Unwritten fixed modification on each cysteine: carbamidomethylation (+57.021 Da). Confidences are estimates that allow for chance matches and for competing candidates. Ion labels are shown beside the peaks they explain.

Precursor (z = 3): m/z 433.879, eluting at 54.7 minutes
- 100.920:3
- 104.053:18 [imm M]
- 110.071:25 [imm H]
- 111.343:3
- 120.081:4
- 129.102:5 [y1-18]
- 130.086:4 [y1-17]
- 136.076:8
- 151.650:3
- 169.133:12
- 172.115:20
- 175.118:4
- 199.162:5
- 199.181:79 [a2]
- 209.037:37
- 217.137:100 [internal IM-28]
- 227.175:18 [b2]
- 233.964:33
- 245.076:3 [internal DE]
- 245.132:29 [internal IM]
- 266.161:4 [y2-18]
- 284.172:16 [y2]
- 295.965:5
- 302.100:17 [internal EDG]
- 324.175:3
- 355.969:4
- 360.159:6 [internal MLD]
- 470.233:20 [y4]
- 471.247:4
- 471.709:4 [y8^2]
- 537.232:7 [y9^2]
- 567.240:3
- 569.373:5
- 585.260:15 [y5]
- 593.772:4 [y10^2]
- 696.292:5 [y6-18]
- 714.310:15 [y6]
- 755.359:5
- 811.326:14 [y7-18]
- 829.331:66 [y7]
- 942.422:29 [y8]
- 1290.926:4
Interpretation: LIMLDEDGEHK
How sure: near certain, 99%
Competing matches: nothing close
Mods: none
Formula: C55H90N14O20S
Calculated monoisotopic mass: 1298.6177 Da
Matched intensity: 75%
Residues the ladder does not order: G8-E9, H10-K11

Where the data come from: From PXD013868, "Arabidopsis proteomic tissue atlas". This one is from Arabidopsis thaliana. The sample: strain: Columbia-0; genotype: wild type. Enzyme: trypsin. Fragmentation by HCD; spectra measured on Q Exactive HF.